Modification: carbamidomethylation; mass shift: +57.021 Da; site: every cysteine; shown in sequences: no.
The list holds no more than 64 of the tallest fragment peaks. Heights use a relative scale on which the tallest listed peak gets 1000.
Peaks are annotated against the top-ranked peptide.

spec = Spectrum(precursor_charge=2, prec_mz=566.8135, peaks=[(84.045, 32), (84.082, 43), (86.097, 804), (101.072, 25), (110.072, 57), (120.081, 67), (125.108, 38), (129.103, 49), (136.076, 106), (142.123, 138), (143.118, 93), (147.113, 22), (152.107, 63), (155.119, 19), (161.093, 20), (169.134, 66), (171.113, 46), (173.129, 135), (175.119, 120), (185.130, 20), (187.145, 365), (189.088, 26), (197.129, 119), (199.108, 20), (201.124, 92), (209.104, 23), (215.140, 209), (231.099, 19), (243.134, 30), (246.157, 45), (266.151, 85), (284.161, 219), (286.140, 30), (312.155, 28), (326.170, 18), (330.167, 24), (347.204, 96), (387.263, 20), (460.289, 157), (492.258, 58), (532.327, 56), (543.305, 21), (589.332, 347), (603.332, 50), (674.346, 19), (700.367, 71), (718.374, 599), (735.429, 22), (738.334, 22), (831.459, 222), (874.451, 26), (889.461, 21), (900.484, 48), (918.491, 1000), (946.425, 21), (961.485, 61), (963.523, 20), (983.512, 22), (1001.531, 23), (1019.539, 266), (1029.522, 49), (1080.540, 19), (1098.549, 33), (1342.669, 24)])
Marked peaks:
175.119 y(1) +R
246.157 y(2) +A
347.204 y(3) +T
460.289 y(4) +L
589.332 y(5) +E
718.374 y(6) +E
831.459 y(7) +L
918.491 y(8) +S
1019.539 y(9) +T
215.140 b(2) +LT
700.367 y(6)-H2O
900.484 y(8)-H2O
1001.531 y(9)-H2O
197.129 b(2)-H2O
284.161 b(3)-H2O
187.145 a(2)
161.093 TS-CO internal
173.129 SL-CO internal
189.088 TS internal
201.124 SL internal
243.134 LE internal
312.155 SLE-H2O internal
330.167 SLE internal
84.045 imm(E-H2O)
86.097 imm(L/I)
Interpretation: LTSLEELTAR
Certainty: high
Next best: none found
PTMs: none | Molecular formula: C48H85N13O18 | Error: -1.0 ppm | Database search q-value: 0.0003 | Neutral mass: 1131.612 Da | Residues whose order the peaks leave open: none

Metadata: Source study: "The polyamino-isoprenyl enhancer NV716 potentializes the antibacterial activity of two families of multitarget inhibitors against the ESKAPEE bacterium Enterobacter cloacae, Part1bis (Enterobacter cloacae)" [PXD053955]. Sample: Enterobacter cloacae. Protease for the digest: trypsin. For these measurements the instrument was Q Exactive Plus. These are deconvoluted peaks, so an ion of higher charge, the precursor included, can appear at its 1+ m/z.